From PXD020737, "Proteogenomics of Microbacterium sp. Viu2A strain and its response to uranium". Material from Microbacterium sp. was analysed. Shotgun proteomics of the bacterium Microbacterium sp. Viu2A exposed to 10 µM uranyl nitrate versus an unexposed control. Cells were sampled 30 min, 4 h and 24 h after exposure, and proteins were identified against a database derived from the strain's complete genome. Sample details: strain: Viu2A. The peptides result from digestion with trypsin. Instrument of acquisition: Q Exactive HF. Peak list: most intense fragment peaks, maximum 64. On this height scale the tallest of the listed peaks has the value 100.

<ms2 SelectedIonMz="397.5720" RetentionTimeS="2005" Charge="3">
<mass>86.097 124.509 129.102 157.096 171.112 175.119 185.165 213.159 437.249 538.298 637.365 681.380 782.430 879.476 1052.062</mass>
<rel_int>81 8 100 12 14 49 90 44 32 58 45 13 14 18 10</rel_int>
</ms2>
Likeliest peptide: VLVPTQQHIR (prob. 99%)
Error: +0.9 ppm
Bond coverage: 5 of 9
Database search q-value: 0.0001
Residues the ladder does not order: V1-L2, Q6-I9
Ions assigned: 185.165 [a2], 86.097 [immonium L/I], 175.119 [y1], 213.159 [b2], 879.476 [y7], 782.430 [y6], 681.380 [y5]